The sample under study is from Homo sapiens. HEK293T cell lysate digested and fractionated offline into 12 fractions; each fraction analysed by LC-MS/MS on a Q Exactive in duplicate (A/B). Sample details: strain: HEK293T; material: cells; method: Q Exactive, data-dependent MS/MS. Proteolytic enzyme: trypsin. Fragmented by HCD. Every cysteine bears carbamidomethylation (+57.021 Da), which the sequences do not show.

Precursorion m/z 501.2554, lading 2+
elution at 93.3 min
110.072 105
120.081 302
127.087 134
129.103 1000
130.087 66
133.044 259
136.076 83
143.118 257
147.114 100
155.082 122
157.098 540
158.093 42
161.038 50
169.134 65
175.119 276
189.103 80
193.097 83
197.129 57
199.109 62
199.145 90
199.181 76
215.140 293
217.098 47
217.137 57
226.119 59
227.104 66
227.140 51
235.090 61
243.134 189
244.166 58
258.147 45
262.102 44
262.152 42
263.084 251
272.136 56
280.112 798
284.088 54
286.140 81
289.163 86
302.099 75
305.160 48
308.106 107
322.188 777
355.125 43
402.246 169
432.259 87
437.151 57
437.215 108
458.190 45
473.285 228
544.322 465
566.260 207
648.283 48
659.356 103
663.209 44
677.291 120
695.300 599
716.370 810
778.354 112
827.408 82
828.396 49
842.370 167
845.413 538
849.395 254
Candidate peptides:
  (carb)-LEGDAALNR	very high
Chemical formula: C40H68N14O16 | Explained intensity: 41% | Protein match: Protein SGT1 homolog (SUGT1, Q9Y2Z0) | Protein positions: 303-311 | Species: Homo sapiens
Marked peaks: {"175.119": "y1", "289.163": "y2", "402.246": "y3", "473.285": "y4", "544.322": "y5", "659.356": "y6", "716.370": "y7", "845.413": "y8", "157.098": "b1", "286.140": "b2", "458.190": "b4", "158.093": "y1-NH3", "272.136": "y2-NH3", "827.408": "y8-H2O", "129.103": "a1", "258.147": "a2", "284.088": "internal EGD-H2O", "302.099": "internal EGD"}